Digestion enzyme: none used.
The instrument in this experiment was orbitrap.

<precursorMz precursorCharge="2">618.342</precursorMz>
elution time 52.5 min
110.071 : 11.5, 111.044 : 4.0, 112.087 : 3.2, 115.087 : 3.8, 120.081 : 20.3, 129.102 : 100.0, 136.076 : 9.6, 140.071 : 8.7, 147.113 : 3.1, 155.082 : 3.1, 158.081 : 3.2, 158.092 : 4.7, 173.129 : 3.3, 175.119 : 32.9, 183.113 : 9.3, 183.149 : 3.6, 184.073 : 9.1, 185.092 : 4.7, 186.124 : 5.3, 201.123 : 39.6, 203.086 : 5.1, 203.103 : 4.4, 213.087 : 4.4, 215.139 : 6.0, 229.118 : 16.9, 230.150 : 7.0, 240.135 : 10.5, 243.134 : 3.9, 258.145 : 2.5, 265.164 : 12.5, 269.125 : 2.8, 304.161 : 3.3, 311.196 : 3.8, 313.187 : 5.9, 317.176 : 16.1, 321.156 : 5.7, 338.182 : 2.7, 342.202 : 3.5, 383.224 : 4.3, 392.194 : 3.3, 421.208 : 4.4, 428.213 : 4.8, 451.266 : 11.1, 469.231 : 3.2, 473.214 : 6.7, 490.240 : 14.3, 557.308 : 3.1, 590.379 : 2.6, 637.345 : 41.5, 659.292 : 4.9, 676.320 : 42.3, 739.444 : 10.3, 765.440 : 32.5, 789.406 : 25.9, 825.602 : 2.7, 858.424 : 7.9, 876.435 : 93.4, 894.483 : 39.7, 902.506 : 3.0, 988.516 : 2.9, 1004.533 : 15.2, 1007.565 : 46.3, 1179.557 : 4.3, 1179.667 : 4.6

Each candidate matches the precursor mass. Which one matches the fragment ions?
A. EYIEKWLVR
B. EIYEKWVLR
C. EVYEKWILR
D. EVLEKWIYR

D

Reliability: very high
Fragment ions: 112.087 [Imm-R-NH3] | 136.076 [Imm-Y] | 158.092 [y1-NH3] | 175.119 [y1] | 201.123 [a2] | 229.118 [b2] | 321.156 [y2-NH3] | 338.182 [y2] | 342.202 [b3] | 383.224 [y5²⁺] | 451.266 [y3] | 557.308 [int LEKW] | 637.345 [y4] | 765.440 [y5] | 894.483 [y6] | 1007.565 [y7]